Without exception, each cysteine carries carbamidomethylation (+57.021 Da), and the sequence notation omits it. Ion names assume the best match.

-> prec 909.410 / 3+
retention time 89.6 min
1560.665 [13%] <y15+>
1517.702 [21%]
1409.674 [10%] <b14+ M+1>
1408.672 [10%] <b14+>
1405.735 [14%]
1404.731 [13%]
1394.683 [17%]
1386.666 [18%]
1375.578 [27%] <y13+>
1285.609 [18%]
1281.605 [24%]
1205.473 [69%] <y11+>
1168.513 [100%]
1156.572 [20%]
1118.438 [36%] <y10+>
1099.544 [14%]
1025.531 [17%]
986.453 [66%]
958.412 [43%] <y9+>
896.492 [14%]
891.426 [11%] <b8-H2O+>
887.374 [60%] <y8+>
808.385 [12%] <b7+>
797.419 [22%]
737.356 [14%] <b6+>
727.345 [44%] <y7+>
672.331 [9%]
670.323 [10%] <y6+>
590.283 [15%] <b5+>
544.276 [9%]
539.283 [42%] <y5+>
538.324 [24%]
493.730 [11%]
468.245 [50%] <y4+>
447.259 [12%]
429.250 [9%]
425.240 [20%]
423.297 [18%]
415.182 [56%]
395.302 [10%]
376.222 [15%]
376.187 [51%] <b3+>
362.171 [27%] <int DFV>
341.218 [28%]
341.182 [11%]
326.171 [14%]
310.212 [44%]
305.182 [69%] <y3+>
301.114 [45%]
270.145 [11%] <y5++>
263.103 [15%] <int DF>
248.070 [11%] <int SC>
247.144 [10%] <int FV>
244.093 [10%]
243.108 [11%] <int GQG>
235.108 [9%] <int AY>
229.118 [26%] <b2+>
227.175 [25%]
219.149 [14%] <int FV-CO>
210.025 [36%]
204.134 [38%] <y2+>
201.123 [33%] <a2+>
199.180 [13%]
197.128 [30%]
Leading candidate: LDFVDFATGSLGQGLSCACGMAYTGK
Reliability: 0.90
Molecular formula: C117H180N30O39S3
Backbone bonds with an ion: 18 of 25
Protein match: Transketolase (PLOB_00019217, A0ABN8REJ6)
Protein positions: 118-143
Taxon: Porites lobata
Neutral mass: 2725.208 Da
Stretches of unproven order: L1-D2, V4-D5, T8-L11, G12-Q13, G25-K26

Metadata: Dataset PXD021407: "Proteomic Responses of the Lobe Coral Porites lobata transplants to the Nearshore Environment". Origin (species): Porites lobata. Conditions of this sample: material: coral fragment; extract: host S9 post-mitochondrial protein fraction, tryptic digest. enzyme=trypsin. Spectra from Q Exactive, fragmentation method HCD.